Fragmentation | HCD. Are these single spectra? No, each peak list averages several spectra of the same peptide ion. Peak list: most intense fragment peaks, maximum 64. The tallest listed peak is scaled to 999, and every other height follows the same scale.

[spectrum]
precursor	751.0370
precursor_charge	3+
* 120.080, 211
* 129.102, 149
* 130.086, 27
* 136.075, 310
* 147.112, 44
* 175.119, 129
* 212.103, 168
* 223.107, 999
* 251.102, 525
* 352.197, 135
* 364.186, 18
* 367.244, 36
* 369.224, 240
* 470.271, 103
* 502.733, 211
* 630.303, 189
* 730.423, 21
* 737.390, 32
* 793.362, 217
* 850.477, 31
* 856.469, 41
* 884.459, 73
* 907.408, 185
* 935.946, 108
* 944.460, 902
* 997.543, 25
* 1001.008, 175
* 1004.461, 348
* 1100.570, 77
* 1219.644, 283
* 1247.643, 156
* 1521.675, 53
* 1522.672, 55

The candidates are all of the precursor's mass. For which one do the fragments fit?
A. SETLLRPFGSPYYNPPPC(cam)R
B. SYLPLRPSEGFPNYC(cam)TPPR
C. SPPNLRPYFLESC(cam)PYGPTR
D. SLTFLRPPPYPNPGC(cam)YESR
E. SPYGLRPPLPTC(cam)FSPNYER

B
b and y ions matched in the spectrum: 1 for A, 16 for B, 1 for C, 1 for D and 1 for E.

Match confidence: 99%
Fragment matches:
175.119 → y1
369.224 → y3
470.271 → y4
630.303 → y5
793.362 → y6
907.408 → y7
1004.461 → y8
502.733 → y8 2+
1521.675 → y13
944.460 → y16 2+
1001.008 → y17 2+
251.102 → b2
364.186 → b3
730.423 → b6
1100.570 → b10
1247.643 → b11
352.197 → y3-NH3
935.946 → y16-NH3 2+
223.107 → a2
1219.644 → a11
212.103 → int(PN)
367.244 → int(PLR)
120.080 → imm F
136.075 → imm Y
1522.672 → y13 isotope